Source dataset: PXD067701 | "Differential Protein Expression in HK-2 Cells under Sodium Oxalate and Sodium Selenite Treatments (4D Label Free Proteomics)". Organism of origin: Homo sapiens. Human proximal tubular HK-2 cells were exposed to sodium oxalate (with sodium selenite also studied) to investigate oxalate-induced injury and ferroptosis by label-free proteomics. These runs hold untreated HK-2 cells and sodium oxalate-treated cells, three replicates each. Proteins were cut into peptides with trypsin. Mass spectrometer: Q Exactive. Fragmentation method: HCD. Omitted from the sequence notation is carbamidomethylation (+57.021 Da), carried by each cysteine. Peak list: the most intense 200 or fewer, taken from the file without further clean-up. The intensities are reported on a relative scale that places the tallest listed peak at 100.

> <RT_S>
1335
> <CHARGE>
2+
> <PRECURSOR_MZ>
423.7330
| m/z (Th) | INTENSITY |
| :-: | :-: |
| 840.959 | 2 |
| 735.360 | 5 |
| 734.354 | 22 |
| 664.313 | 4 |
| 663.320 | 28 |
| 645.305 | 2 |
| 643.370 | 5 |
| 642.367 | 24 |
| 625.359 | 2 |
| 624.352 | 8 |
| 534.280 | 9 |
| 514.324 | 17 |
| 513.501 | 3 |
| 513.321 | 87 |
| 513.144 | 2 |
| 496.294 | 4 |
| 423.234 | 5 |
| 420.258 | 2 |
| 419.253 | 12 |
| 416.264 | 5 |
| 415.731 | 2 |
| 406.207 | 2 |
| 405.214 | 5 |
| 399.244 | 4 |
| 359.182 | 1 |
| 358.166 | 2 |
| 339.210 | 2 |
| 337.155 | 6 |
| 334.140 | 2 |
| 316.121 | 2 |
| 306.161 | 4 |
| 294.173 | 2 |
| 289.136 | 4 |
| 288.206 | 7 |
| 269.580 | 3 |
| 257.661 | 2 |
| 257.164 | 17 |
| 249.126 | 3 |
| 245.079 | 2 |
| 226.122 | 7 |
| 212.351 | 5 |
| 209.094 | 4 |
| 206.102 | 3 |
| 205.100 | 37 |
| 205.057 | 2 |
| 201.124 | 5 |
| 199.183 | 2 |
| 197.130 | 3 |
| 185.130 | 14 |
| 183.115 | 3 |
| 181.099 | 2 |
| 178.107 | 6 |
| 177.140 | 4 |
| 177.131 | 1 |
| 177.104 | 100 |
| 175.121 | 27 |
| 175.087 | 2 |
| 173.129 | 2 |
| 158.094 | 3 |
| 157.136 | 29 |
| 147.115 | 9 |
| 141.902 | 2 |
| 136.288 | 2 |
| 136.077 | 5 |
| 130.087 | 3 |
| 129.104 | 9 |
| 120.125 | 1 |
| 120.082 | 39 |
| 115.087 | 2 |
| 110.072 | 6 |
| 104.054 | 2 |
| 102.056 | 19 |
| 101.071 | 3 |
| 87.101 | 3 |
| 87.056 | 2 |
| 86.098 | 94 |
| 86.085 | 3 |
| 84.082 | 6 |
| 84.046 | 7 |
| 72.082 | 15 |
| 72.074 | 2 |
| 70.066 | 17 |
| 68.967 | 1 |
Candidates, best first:
  GFEPQIR [very strong]
Chemical formula: C38H59N11O11; Precursor mass error: +14.0 ppm; Matched intensity: 66%; Backbone bonds with an ion: 5 of 6; Observed mass: 845.451 Da; Residues the ladder does not order: G1-F2
Explained peaks:
immonium P	70.066
immonium E-H2O	84.046
immonium L/I	86.098
immonium L/I iso1	87.101
immonium Q	101.071
immonium E	102.056
immonium F	120.082
y1-NH3	158.094
y1	175.121
a2	177.104
a2 iso1	178.107
b2	205.100
b2 iso1	206.102
internal-PQ	226.122
y4^2	257.164
y2	288.206
b3	334.140
y3-NH3	399.244
y3	416.264
y4-NH3	496.294
y4	513.321
y4 iso1	514.324
y5-H2O	624.352
y5-H2O iso1	625.359
y5	642.367
y5 iso1	643.370